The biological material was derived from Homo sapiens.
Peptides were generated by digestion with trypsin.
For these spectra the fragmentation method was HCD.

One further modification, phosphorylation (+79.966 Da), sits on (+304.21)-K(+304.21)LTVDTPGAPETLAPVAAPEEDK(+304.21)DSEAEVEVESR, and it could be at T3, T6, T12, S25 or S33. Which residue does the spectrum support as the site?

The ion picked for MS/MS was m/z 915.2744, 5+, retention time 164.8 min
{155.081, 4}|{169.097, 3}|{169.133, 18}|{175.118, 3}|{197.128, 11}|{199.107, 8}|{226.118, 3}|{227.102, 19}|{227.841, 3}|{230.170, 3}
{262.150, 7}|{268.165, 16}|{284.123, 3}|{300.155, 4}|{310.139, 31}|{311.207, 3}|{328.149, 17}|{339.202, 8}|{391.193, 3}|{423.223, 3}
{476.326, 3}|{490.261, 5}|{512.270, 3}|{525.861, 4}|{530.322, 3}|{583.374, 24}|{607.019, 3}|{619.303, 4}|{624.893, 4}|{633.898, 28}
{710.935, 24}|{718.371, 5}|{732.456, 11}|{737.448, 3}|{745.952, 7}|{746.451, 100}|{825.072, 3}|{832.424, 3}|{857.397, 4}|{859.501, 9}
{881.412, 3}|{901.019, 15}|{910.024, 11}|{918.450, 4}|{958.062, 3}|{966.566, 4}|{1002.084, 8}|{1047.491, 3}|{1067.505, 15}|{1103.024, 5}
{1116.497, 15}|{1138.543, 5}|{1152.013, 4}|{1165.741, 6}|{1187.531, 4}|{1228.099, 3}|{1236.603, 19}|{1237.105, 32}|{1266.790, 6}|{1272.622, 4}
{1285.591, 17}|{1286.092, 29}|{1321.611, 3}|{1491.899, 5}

Modified at S25: (+304.21)-K(+304.21)LTVDTPGAPETLAPVAAPEEDK(+304.21)DS(+79.97)EAEVEVESR. What is seen for y2 at 262.150, y4 at 490.261 and y6 at 718.371 fits S25 and does not fit S33. The signal assigned to b12 2+ at 910.024, b14 2+ at 1002.084 and y20 2+ at 1285.591 is compatible with S25 and not with T12. Supporting ion data: b6 2+ at 633.898, b8 2+ at 710.935 and b9 2+ at 746.451. Fit: S25, not T6.

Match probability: 0.99
Interpreted peaks: internal-PG 155.081; internal-AP 169.097; internal-PV-CO 169.133; y1 175.118; internal-PV 197.128; internal-TP 199.107; internal-PGA 226.118; internal-PE 227.102; y2 262.150; internal-APV 268.165; internal-AEV 300.155; internal-PET-H2O 310.139; internal-PET 328.149; internal-APVA 339.202; y3 391.193; b3 2+ 476.326; y4 490.261; internal-PETLA 512.270; b4 2+ 525.861; b5 2+ 583.374; y5 619.303; b6-H2O 2+ 624.893; b6 2+ 633.898; b8 2+ 710.935; y6 718.371; b9-H2O 2+ 737.448; b9 2+ 746.451; y12-H3PO4 2+ 832.424; y20 3+ 857.397; b11 2+ 859.501; y12 2+ 881.412; b12-H2O 2+ 901.019; b12 2+ 910.024; y8 918.450; b13 2+ 966.566; b14 2+ 1002.084; y9 1047.491; y16-H3PO4 2+ 1067.505; y17-H3PO4 2+ 1103.024; y16 2+ 1116.497; y18-H3PO4 2+ 1138.543; y17 2+ 1152.013; b5 1165.741; y18 2+ 1187.531; y20-H3PO4 2+ 1236.603; y20-H3PO4 2+ M+1 1237.105; b6 1266.790; y20 2+ 1285.591; y20 2+ M+1 1286.092; b9 1491.899